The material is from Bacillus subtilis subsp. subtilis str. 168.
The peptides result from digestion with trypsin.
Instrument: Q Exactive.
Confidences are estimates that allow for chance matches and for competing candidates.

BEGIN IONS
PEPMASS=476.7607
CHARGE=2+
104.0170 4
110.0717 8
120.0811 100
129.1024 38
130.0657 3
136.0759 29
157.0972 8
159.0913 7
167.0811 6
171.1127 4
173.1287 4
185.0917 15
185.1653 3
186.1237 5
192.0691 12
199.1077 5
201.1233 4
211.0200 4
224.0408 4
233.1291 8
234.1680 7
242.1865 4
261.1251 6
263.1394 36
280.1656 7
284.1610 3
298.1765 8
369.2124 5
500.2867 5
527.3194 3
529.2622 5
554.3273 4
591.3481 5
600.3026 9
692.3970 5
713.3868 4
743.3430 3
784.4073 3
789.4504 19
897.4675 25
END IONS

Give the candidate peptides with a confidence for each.
YPTSLKPF [95%]

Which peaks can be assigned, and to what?
120.0811 [imm F], 136.0759 [imm Y], 171.1127 [PT-CO internal], 173.1287 [SL-CO internal], 199.1077 [PT internal], 201.1233 [SL internal], 233.1291 [a(2)], 242.1865 [LK internal], 261.1251 [b(2)], 263.1394 [y(2)], 527.3194 [PTSLK internal], 591.3481 [y(5)], 692.3970 [y(6)], 789.4504 [y(7)]

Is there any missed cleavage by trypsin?
No missed sites.

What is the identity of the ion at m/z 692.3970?
The identity of the m/z 692.3970 peak is y(6): the last 6 residues (TSLKPF), charge 1+.

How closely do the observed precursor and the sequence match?
The theoretical m/z is 476.7606, which gives an error of +0.3 ppm.

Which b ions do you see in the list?
b2.